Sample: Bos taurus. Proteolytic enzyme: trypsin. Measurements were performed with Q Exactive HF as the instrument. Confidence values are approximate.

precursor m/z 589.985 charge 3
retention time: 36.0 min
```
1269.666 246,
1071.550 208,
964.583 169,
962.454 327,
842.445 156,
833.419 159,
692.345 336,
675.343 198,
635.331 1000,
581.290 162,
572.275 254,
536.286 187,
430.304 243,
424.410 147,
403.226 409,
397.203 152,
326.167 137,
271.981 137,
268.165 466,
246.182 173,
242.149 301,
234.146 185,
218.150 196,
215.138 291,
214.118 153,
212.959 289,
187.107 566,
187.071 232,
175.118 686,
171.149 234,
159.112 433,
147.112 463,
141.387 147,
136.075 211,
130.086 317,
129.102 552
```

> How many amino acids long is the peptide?
Peptide length = 16 residues.

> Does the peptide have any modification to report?
Yes, this peptide carries propionamide on C10.

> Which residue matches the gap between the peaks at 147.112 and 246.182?
The separation is 99.070, consistent with valine (V) at residue mass 99.068.

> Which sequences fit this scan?
VSVVNPTTQC(pam)THALVK
Chance of being right: 99%

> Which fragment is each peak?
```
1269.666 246 [y11],
1071.550 208 [y9],
964.583 169 [n/a],
962.454 327 [n/a],
842.445 156 [y7],
833.419 159 [n/a],
692.345 336 [y12(2+)],
675.343 198 [n/a],
635.331 1000 [y11(2+)],
581.290 162 [n/a],
572.275 254 [n/a],
536.286 187 [y9(2+)],
430.304 243 [y4],
424.410 147 [n/a],
403.226 409 [n/a],
397.203 152 [n/a],
326.167 137 [n/a],
271.981 137 [n/a],
268.165 466 [b3-H2O],
246.182 173 [y2],
242.149 301 [n/a],
234.146 185 [n/a],
218.150 196 [n/a],
215.138 291 [n/a],
214.118 153 [int VN],
212.959 289 [n/a],
187.107 566 [b2],
187.071 232 [n/a],
175.118 686 [n/a],
171.149 234 [n/a],
159.112 433 [a2],
147.112 463 [y1],
141.387 147 [n/a],
136.075 211 [n/a],
130.086 317 [y1-NH3],
129.102 552 [y1-H2O]
```

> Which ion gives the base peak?
The ion at m/z 635.331 is y11(2+), corresponding to the last 11 residues (PTTQCTHALVK), charge 2+.